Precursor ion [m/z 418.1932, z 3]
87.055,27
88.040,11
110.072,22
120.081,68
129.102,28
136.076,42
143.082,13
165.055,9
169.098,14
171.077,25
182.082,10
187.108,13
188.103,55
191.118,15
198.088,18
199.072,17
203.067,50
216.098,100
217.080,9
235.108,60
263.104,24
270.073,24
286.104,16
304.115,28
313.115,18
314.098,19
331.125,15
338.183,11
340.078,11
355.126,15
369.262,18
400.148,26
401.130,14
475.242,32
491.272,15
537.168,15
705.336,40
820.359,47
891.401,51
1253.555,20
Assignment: VDFADTEHRY, probability 0.99
Elemental formula: C55H77N15O19 | Explained intensity: 33% | Cleavages seen: 6 of 9 | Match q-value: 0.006 | Protein match: RNA-binding protein 15 (RBM15, Q96T37) | Location: 524-533 | Taxon: Homo sapiens | Measured neutral mass: 1251.558 Da | Order taken from the database: V1-F3, T6-E7
Peak annotations:
m/z 182.082: y1
m/z 338.183: y2
m/z 475.242: y3
m/z 705.336: y5
m/z 820.359: y6
m/z 891.401: y7
m/z 187.108: a2
m/z 88.040: imm(D)
m/z 110.072: imm(H)
m/z 120.081: imm(F)
m/z 136.076: imm(Y)

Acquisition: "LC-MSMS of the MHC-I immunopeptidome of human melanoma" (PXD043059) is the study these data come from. The sample under study is from Homo sapiens. Experimental condition: extract: MHC class I immunoprecipitated peptides. The workflow contained no protease digestion step. Spectra from orbitrap.